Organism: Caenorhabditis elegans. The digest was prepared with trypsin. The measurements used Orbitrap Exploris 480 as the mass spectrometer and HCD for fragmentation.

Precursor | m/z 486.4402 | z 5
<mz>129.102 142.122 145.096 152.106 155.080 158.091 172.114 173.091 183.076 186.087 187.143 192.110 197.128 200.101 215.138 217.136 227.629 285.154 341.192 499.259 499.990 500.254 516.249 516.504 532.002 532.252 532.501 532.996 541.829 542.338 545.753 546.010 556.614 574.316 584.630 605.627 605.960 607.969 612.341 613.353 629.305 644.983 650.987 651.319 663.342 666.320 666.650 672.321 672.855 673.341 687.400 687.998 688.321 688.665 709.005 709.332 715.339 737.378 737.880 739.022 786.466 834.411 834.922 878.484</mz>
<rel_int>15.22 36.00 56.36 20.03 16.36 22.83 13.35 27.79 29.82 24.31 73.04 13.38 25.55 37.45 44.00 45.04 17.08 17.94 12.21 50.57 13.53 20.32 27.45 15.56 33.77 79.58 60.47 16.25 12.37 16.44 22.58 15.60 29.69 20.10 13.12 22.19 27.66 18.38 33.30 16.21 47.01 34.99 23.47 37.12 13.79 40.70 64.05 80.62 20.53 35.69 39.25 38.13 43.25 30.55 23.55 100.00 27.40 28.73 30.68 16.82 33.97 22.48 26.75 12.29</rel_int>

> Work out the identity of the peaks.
{"y(1)-NH3": 158.091, "a(2)": 187.143, "y(3)^2": 192.110, "b(2)-H2O": 197.128, "b(2)": 215.138, "y(4)^2": 227.629, "y(14)^3": 556.614, "y(15)^3": 605.627, "y(15)^3 iso1": 605.960, "y(16)^3": 629.305, "y(17)^3": 672.321, "y(11)^2": 672.855, "y(12)^2": 737.378, "y(12)^2 iso1": 737.880, "y(14)^2": 834.411, "y(8)": 878.484}

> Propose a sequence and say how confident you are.
#1 LTAQEAM[+15.9949]GHEYFRPVVEAHAR (almost certain, 99%)

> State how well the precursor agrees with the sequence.
Taking 486.4423 as the calculated m/z, the error equals -4.4 ppm.

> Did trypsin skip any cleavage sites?
None were missed.

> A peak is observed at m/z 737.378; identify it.
Peak at m/z 737.378, assigned y(12)^2: the last 12 residues (EYFRPVVEAHAR), charge 2+.

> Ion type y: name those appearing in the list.
y3, y4, y8, y11, y12, y14, y15, y16 and y17.